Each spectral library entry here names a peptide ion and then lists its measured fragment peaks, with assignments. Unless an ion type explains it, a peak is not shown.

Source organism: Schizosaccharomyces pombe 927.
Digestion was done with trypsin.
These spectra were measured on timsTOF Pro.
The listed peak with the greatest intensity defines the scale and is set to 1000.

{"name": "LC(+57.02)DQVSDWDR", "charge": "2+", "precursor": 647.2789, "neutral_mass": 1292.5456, "mz": [276.068, 389.149, 404.125, 444.199, 476.227, 517.205, 590.740, 591.254, 616.272, 678.282, 759.345, 777.356, 888.402, 905.412, 1020.441, 1180.466], "RelativeIntensity": [68, 61, 72, 59, 174, 84, 156, 187, 78, 1000, 60, 562, 57, 224, 769, 215], "label": ["int. C(+57.02)D", "b3", "int. C(+57.02)DQ", "y7-H2O++", "y3", "b4", "y9++", "y4", "b5", "y5", "y6-H2O", "y6", "y7-NH3", "y7", "y8", "y9"]}
Chance of being right: 0.99

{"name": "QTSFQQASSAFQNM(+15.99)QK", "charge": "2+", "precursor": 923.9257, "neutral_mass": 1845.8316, "mz": [422.205, 446.198, 536.249, 575.247, 647.277, 664.306, 702.328, 703.301, 720.332, 774.343, 791.367, 811.377, 860.384, 969.448, 992.473, 1018.457, 1056.477, 1127.517, 1255.572], "RelativeIntensity": [342, 152, 295, 119, 271, 307, 741, 219, 240, 517, 152, 1000, 351, 634, 158, 159, 455, 674, 122], "label": ["y3", "b4-H2O", "y4", "b5-NH3", "y5-NH3", "y5", "b6-H2O", "b6-NH3", "b6", "b7-NH3", "b7", "y6", "b8-H2O", "y8", "y9-CH4SO", "b10-H2O", "y9", "y10", "y11"]}
Chance of being right: 0.99

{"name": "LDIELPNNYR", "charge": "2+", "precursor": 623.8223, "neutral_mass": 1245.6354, "mz": [342.199, 435.197, 443.251, 452.227, 471.245, 556.335, 584.329, 646.294, 663.321, 776.406, 888.414, 905.450, 1018.539], "RelativeIntensity": [31, 25, 55, 36, 85, 27, 20, 59, 1000, 451, 31, 85, 154], "label": ["b3", "y3-NH3", "a4", "y3", "b4", "a5", "b5", "y5-NH3", "y5", "y6", "y7-NH3", "y7", "y8"]}
Chance of being right: 0.99

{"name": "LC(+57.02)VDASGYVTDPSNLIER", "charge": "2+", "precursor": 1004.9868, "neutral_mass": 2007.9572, "mz": [274.120, 304.160, 373.194, 488.219, 531.259, 559.255, 644.371, 646.291, 703.309, 731.401, 752.365, 811.432, 828.459, 866.372, 868.427, 943.486, 948.438, 1044.526, 1143.596, 1363.695, 1450.724, 2008.971], "RelativeIntensity": [133, 58, 113, 150, 103, 140, 55, 101, 156, 88, 56, 52, 1000, 309, 111, 152, 86, 188, 109, 125, 125, 950], "label": ["b2", "y2", "b3", "b4", "a5", "b5", "y5", "b6", "b7", "y6", "y14-H2O++", "y7-NH3", "y7", "b8", "y16++", "y8", "y17++", "y9", "y10", "y12", "y13", "precursor"]}
Chance of being right: 0.99